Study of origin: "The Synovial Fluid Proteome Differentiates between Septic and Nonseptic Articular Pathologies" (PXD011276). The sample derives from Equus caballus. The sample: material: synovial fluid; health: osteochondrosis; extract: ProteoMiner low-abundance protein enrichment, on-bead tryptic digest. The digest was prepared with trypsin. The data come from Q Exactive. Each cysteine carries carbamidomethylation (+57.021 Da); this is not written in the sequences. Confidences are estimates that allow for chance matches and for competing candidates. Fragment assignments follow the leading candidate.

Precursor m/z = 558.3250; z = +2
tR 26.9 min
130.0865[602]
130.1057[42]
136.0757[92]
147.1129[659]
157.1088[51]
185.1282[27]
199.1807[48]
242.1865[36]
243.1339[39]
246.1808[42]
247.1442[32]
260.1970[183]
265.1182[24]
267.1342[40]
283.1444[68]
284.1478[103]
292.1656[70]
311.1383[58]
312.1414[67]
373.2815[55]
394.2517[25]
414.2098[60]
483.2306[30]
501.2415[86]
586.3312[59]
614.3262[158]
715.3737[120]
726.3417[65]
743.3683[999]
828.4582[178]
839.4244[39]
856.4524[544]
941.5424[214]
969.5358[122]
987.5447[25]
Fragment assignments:
130.09  y1-NH3
147.11  y1
242.19  y2-H2O
243.13  internal LE
260.20  y2
373.28  y3
414.21  b3
483.23  b4-H2O
501.24  b4
586.33  a5
614.33  b5
715.37  a6
726.34  b6-NH3
743.37  b6
828.46  a7
839.42  b7-NH3
856.45  b7
941.54  a8
969.54  b8
Peptide call: RQESLELIK
P(correct): 0.99
Modified residues: none | Molecular formula: C48H86N14O16 | Error: +0.7 ppm | Matched intensity: 84% | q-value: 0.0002